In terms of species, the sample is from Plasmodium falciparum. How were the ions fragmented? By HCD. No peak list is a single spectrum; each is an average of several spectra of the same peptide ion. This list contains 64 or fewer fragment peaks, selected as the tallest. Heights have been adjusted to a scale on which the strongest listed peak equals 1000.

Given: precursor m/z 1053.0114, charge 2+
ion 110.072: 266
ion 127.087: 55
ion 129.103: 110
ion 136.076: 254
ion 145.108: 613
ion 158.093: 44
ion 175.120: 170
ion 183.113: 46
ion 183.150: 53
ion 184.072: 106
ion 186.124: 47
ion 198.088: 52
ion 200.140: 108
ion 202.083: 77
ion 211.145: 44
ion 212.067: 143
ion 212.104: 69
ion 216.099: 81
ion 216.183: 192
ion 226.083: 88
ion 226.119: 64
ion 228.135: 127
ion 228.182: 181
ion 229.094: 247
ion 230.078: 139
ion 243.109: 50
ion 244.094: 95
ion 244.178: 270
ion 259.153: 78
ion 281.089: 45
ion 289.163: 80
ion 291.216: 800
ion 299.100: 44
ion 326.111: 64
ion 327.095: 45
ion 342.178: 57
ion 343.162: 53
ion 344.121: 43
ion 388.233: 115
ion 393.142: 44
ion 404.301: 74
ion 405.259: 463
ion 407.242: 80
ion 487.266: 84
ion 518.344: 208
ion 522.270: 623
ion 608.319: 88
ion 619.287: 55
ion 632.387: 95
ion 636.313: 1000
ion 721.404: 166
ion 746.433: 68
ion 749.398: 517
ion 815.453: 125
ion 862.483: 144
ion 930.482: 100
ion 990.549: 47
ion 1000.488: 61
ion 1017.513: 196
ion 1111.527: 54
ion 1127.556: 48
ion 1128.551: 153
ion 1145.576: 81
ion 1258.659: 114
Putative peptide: (itraq4)-VYDNIIQSDS(ph)NNLNK(itraq4) (98%)
Modified residues: an iTRAQ 4-plex tag on the N-terminus, phosphorylation on S10 and an iTRAQ 4-plex tag on K15 | Molecular formula: C81[13C]6H142N23[15N]2O33P | Matched intensity: 75% | Stretches of unproven order: S8-S10
Identified fragments: 291.22 is y(1); 405.26 is y(2); 518.34 is y(3); 632.39 is y(4); 746.43 is y(5); 244.18 is b(1); 407.24 is b(2); 522.27 is b(3); 636.31 is b(4); 749.40 is b(5); 862.48 is b(6); 990.55 is b(7); 388.23 is y(2)-NH3; 815.45 is y(6)-H3PO4; 930.48 is y(7)-H3PO4; 1017.51 is y(8)-H3PO4; 1145.58 is y(9)-H3PO4; 1258.66 is y(10)-H3PO4; 619.29 is b(4)-NH3; 216.18 is a(1); 608.32 is a(4); 721.40 is a(5); 198.09 is internal QS-H2O; 200.14 is internal NI-CO; 202.08 is internal DN-CO; 216.10 is internal QS; 228.14 is internal NI; 229.09 is internal NN; 230.08 is internal DN; 342.18 is internal NNL; 343.16 is internal DNI; 393.14 is internal YDN; 136.08 is imm. Y; 145.11 is cleaved tag